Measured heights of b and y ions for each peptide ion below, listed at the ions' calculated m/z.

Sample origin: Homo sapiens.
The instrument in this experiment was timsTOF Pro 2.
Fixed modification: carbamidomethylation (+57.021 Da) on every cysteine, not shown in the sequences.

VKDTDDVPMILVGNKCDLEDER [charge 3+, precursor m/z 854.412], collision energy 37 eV
228.1707[569] b2
304.1616[385] y2
331.1612[112] y5++
343.1976[404] b3
419.1885[363] y3
435.7138[355] b8++
444.2453[228] b4
501.2340[127] b9++
532.7375[254] y8++
548.2311[486] y4
559.2722[292] b5
589.7590[296] y9++
614.3181[288] b11++
618.2697[326] y10++
661.3151[217] y5
667.8039[430] y11++
674.2991[310] b6
692.3630[258] b13++
724.3459[359] y12++
773.3676[314] b7
776.3421[240] y6
780.8879[464] y13++
870.4203[370] b8
893.4473[191] b16++
894.9346[423] y15++
936.3727[288] y7
944.4688[385] y16++
950.9608[355] b17++
1001.4608[457] b9
1001.9822[254] y17++
1007.5028[430] b18++
1064.4677[273] y8
1072.0242[232] b19++
1110.0195[296] y19++
1114.5449[236] b10
1129.5376[236] b20++
1167.5331[999] y20++
1178.5106[243] y9
1227.6289[270] b11
1235.5321[236] y10
1326.6974[123] b12
1334.6005[266] y11
1447.6846[79] y12

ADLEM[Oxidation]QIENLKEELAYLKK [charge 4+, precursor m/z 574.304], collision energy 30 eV
368.2418[182] y6++
388.2918[429] y3
551.3552[850] y4
561.3319[933] y9++
576.2334[528] b5
622.3923[462] y5
735.4763[537] y6
739.4167[685] y12++
780.3665[809] b13++
795.9587[949] y13++
817.3760[999] b7
859.9880[669] y14++
864.5189[281] y7
933.5057[793] y15++
993.5615[528] y8
998.0270[487] y16++
1234.7406[545] y10

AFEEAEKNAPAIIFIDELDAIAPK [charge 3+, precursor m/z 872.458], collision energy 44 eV
244.1656[34] y2
315.2027[278] y3
428.2867[312] y4
460.2114[346] b8++
477.1980[312] b4
495.7300[319] b9++
499.3239[270] y5
542.7979[394] y10++
544.2563[447] b10++
548.2351[135] b5
579.7749[376] b11++
614.3508[143] y6
616.3321[312] y11++
636.3170[383] b12++
677.2777[259] b6
692.8590[319] b13++
727.4349[229] y7
766.3932[518] b14++
805.3727[315] b7
822.9352[443] b15++
856.4775[484] y8
880.4487[233] b16++
919.4156[225] b8
944.9700[214] b17++
971.5044[999] y9
990.4527[274] b9
1001.5120[192] b18++
1034.5698[297] y19++
1084.5885[503] y10
1094.5441[169] b20++
1134.6097[402] y21++
1158.5426[214] b11
1199.1310[34] y22++
1231.6569[575] y11
1271.6266[327] b12
1344.7410[131] y12
1384.7107[278] b13
1644.8632[293] b15

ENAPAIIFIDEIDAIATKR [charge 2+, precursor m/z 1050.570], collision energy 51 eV
404.2616[500] y3
475.2987[288] y4
483.2198[203] b5
588.3828[406] y5
596.3038[999] b6
659.4199[669] y6
709.3879[491] b7
774.4468[677] y7
856.4564[313] b8
887.5309[372] y8
969.5404[347] b9
1016.5735[525] y9
1131.6005[474] y10
1244.6844[914] y11
1391.7529[500] y12
1504.8369[415] y13

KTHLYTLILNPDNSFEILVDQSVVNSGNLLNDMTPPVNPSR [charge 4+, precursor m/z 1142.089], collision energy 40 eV
359.2037[400] y3
383.7140[999] y7++
434.2378[138] y8++
473.2467[566] y4
542.3317[485] b9++
614.2930[281] y11++
669.3679[290] y6
670.8350[404] y12++
727.3770[414] y13++
766.4206[752] y7
856.4252[547] y16++
857.4880[371] b7
867.4683[809] y8
913.4467[352] y17++
998.5088[247] y9
1000.5280[290] b17++
1057.0701[281] b18++
1083.6561[304] b9
1106.6042[504] b19++
1113.5358[371] y10
1164.1177[347] b20++
1177.5739[452] y22++
1197.6990[357] b10
1227.1082[328] y23++
1227.5786[124] y11
1283.6501[309] y24++
1340.6627[376] y12
1567.7897[105] y14
1669.8851[124] b30++